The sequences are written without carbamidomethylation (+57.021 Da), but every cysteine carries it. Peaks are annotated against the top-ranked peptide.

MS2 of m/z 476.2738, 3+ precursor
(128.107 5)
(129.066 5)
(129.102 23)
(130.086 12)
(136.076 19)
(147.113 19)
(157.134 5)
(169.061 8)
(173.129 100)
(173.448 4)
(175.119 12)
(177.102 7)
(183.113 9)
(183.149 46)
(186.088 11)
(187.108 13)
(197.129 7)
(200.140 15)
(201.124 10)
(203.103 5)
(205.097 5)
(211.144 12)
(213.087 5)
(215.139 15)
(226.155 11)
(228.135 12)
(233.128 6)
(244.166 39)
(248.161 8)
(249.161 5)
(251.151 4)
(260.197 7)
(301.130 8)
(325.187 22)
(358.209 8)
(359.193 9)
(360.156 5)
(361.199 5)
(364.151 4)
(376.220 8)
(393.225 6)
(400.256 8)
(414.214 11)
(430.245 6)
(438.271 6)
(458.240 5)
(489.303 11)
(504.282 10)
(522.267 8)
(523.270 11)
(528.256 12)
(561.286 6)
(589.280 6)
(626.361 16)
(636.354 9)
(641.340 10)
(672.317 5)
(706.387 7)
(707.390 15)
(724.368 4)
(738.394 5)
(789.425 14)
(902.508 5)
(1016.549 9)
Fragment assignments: 147.113 (y1 +K) | 248.161 (y2 +T) | 376.220 (y3 +Q) | 489.303 (y4 +I) | 626.361 (y5 +H) | 789.425 (y6 +Y) | 902.508 (y7 +L) | 1016.549 (y8 +N) | 201.124 (b2 +SL) | 129.102 (y1-H2O) | 130.086 (y1-NH3) | 358.209 (y3-H2O) | 359.193 (y3-NH3) | 183.113 (b2-H2O) | 173.129 (a2) | 325.187 (internal-PIN) | 414.214 (internal-LYH) | 438.271 (internal-LPIN) | 504.282 (internal-INLY) | 528.256 (internal-NLYH) | 738.394 (internal-PINLYH) | 136.076 (imm. Y)
Suggested sequence: SLPINLYHIQTK
Estimated confidence: high
PTMs: none
Mass error: +1.1 ppm
Share of listed intensity explained: 47%
From protein: Proline--tRNA ligase (proS, Q8RIE2)
Location: 127-138
Observed mass: 1425.800 Da
Residues whose order the peaks leave open: S1-L2, P3-I4

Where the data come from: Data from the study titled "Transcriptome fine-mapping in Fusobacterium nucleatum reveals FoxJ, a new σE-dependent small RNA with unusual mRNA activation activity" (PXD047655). The sample was prepared from Fusobacterium nucleatum subsp. nucleatum ATCC 23726. The study maps transcript 5' and 3' ends in Fusobacterium nucleatum and characterises FoxJ, a sigma E-dependent small RNA. Proteomics compared cells overexpressing FoxJ from a plasmid with empty-plasmid controls, by analysis of an excised SDS gel band and by label-free total proteome analysis. Sample details: strain: ATCC 23726; material: cells; genome: NZ_CP028109.1. The proteins were cleaved with trypsin. Instrument and fragmentation method: Orbitrap Fusion, HCD.